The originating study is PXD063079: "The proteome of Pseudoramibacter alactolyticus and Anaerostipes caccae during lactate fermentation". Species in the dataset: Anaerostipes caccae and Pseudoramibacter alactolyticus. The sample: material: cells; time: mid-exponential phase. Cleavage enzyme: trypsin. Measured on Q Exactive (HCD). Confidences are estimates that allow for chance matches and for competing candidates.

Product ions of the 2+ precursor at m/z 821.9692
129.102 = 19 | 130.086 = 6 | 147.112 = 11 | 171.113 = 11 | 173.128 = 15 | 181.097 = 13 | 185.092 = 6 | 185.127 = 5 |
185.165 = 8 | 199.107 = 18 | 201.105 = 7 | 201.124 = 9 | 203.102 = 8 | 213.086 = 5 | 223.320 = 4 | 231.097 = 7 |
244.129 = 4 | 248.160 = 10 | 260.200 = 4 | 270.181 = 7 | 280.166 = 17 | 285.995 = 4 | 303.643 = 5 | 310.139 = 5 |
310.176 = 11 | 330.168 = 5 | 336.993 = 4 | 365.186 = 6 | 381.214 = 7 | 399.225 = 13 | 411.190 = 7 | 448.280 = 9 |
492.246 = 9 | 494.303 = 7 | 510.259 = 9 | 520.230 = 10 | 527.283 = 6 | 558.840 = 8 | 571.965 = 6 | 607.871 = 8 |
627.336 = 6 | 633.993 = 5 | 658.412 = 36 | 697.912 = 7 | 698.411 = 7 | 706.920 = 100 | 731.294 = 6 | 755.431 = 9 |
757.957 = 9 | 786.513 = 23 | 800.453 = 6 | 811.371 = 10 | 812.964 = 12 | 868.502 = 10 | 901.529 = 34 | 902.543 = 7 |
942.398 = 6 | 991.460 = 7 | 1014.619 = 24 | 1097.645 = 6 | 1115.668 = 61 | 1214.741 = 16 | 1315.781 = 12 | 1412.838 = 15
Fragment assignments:
mz,ion
147.112,y1 +K
248.160,y2 +T
448.280,y4 +SL
658.412,y6 +PI
786.513,y7 +K
901.529,y8 +D
1014.619,y9 +I
1115.668,y10 +T
1214.741,y11 +V
607.871,y11²⁺
1315.781,y12 +T
1412.838,y13 +P
706.920,y13²⁺
231.097,b2 +ET
129.102,y1-H2O
130.086,y1-NH3
1097.645,y10-H2O
697.912,y13-H2O²⁺
698.411,y13-NH3²⁺
213.086,b2-H2O
310.139,b3-H2O
411.190,b4-H2O
510.259,b5-H2O
203.102,a2
812.964,p-H2O²⁺
171.113,int TP-CO
173.128,int TV-CO
181.097,int TP-H2O
199.107,int TP
201.124,int TV
244.129,int DK
330.168,int TID
399.225,int TPTV
627.336,int PTVTID
Sequences that fit:
1) ETPTVTIDKPISLTK - very high, 99%
Theoretical neutral mass: 1641.9189 Da | Intensity explained: 72% | Bonds covered: 11 of 14 | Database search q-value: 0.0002 | From protein: Repeat protein (ANACAC_01693, B0MDQ0) | Protein positions: 161-175